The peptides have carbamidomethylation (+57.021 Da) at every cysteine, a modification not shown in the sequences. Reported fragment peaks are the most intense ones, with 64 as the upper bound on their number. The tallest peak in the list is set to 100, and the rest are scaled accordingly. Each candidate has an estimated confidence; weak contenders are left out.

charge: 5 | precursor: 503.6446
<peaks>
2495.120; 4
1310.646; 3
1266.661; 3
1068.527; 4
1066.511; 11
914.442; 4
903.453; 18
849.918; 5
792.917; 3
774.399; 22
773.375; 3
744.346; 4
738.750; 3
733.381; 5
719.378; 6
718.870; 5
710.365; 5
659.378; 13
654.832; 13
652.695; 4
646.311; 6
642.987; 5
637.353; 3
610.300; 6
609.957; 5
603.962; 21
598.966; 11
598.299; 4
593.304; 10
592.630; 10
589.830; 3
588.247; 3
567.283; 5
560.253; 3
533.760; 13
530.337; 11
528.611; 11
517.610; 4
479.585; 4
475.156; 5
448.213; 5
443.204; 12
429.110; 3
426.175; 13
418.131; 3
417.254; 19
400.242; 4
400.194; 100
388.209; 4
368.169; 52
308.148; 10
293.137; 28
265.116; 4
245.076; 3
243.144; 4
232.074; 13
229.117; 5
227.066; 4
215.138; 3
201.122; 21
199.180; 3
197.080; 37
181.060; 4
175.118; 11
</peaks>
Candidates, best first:
1) [Carbamyl]-GMQDLVEDFKNKYEDEINKR - very strong
Modified residues: carbamylation on the N-terminus
Theoretical neutral mass: 2513.1857 Da
Error: +0.4 ppm
Matched intensity: 32%
Bonds covered: 15 of 19
Source protein: Keratin, type II cytoskeletal 6A (KRT6A, P02538)
Protein positions: 241-260
Observed mass: 2513.187 Da
Peak annotations: y1 175.12 | y3 417.25 | y4 530.34 | y5 659.38 | y6 774.40 | y7 903.45 | y8 1066.51 | y8++ 533.76 | y10++ 654.83 | y11++ 718.87 | y11+++ 479.59 | y12+++ 528.61 | y13++ 849.92 | y14++ 914.44 | y14+++ 609.96 | y15+++ 642.99 | b2 232.07 | b4 475.16 | b5 588.25 | y10-NH3++ 646.31 | y11-NH3++ 710.37 | y11++ M+1 719.38

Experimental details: This sample is of Homo sapiens origin. Sample details: material: urine; method: MStern blot, Q Exactive, 75 min gradient, DDA. Digestion: trypsin. Dissociation method: HCD.